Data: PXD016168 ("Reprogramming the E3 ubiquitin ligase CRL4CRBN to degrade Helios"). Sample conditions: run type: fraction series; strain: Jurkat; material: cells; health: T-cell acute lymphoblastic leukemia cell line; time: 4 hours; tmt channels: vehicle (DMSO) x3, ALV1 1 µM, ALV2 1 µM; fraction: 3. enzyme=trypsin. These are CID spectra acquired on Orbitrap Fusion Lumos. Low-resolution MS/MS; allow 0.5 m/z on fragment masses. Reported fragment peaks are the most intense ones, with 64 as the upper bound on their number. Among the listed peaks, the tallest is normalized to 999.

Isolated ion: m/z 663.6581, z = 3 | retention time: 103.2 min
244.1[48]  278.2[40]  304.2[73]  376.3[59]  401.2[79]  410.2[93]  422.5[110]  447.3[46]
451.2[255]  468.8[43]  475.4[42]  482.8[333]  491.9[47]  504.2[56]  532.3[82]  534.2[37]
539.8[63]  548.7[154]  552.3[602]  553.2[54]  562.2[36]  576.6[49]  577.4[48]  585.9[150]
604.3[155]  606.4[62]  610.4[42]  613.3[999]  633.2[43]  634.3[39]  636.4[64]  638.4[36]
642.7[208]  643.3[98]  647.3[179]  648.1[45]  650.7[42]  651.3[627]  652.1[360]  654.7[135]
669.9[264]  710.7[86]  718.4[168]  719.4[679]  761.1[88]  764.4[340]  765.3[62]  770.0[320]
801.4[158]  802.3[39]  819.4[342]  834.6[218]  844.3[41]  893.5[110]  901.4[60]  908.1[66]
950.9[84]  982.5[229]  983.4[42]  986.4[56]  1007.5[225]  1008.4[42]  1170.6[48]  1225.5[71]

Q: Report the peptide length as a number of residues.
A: Residue count: 15.

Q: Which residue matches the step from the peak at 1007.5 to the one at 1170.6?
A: That is a gap of 163.1, so it matches tyrosine (Y) (residue mass 163.1).

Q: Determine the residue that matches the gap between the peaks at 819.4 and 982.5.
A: Gap of 163.1 observed, consistent with residue mass 163.1 for tyrosine (Y).

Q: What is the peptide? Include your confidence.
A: [TMT6plex]-AAC[Carbamidomethyl]DATYNEIVTFER (very high, 99%)

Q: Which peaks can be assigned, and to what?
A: 304.2 y2, 410.2 b6++, 447.3 y7++, 451.2 y3, 482.8 b7-H2O++, 491.9 b7++, 532.3 b3, 534.2 y4-H2O, 539.8 b8-H2O++, 548.7 b8++, 552.3 y4, 553.2 y4 M+1, 585.9 y9++, 604.3 b9-H2O++, 613.3 b9++, 636.4 y10++, 647.3 b4, 648.1 b4 M+1, 651.3 y5, 669.9 b10++, 718.4 b5, 719.4 b11++, 761.1 b12-H2O++, 764.4 y6, 765.3 y6 M+1, 770.0 b12++, 801.4 b6-H2O, 802.3 b6-H2O M+1, 819.4 b6, 834.6 b13-H2O++, 893.5 y7, 908.1 b14++, 982.5 b7, 983.4 b7 M+1, 1007.5 y8, 1008.4 y8 M+1, 1170.6 y9, 1225.5 b9

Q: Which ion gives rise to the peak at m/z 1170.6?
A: m/z 1170.6 corresponds to y9, i.e. the last 9 residues (YNEIVTFER), charge 1+.